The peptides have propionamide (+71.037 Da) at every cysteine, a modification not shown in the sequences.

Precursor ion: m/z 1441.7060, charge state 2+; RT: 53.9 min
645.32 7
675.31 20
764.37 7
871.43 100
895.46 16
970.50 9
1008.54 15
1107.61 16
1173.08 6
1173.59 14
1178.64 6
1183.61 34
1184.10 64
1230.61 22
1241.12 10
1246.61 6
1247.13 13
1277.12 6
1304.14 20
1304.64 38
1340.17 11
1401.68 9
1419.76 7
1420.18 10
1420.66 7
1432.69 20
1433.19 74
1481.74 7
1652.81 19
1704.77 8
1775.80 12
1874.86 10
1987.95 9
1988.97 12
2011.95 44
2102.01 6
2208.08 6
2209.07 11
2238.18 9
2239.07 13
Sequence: TTQAN(deam)KHIIVACEGNPYVPVHFDASV
P(correct): 75%
Close rivals: TTQ(deam)ANKHIIVACEGNPYVPVHFDASV (15%)
Positional isomers that this scan does not fully resolve.
Protein match: Ribonuclease pancreatic (RNASE1, P61823); Species: Bos taurus; Neutral mass: 2881.397 Da
Matched peaks under the best match: y6 = 675.31 | y8 = 871.43 | y9 = 970.50 | y11 = 1230.61 | y13 = 1401.68 | y15 = 1704.77 | y16 = 1775.80 | y17 = 1874.86 | y18 = 1987.95 | y21^2 = 1183.61 | y22^2 = 1241.12 | b6 = 645.32 | b8 = 895.46 | b9 = 1008.54 | b10 = 1107.61 | b11 = 1178.64 | b13 = 1481.74 | b15 = 1652.81 | b18 = 2011.95 | b20 = 2208.08 | b21^2 = 1173.08 | b22^2 = 1246.61 | b23^2 = 1304.14 | b7-H2O = 764.37 | prec-H2O^2 = 1432.69 | prec-NH3^2 = 1433.19 | b23^2+i = 1304.64 | b20+i = 2209.07

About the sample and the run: The sample derives from Mus musculus. Peptides were generated by digestion with trypsin.